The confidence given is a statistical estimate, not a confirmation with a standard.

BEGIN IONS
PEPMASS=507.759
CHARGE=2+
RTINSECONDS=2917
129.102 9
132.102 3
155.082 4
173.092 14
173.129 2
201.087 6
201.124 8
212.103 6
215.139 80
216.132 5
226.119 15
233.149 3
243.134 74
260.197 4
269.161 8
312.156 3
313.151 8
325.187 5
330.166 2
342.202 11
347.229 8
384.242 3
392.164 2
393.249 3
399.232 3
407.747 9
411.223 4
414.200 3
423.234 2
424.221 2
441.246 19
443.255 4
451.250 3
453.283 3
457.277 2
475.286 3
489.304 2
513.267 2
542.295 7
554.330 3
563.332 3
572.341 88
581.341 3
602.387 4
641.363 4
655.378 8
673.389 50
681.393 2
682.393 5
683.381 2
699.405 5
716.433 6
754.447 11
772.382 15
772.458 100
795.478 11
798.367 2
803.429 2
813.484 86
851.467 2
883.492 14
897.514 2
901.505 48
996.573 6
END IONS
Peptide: IESESTVHI
Reliability: probable
Modifications: none | Monoisotopic mass: 1013.5029 Da | Explained intensity: 22% | Bonds covered: 4 of 8 | From protein: Serine/threonine-protein kinase SMG1 (SMG1, Q96Q15) | Location: 1584-1592 | Precursor neutral mass: 1013.503 Da
Assigned peaks: 132.102 y1; 215.139 a2; 243.134 b2; 269.161 y2; 312.156 b3-H2O; 330.166 b3; 772.382 y7
Probably co-isolated: IEVTPQSKI (2+), giving 260.197 y2; 342.202 b3; 347.229 y3; 475.286 y4; 572.341 y5; 673.389 y6; 772.458 y7; 883.492 b8; 901.505 y8

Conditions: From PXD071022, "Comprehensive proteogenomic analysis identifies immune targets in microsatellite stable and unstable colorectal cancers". Organism of origin: Homo sapiens. Sample conditions: material: primary tumor tissue (large intestine); clinical group: mucinous adenocarcinoma; extract: HLA class I peptides (W6/32 immunoprecipitation). Keep in mind that nobody digested this sample with a protease before measuring it. For these measurements the instrument was Orbitrap Ascend.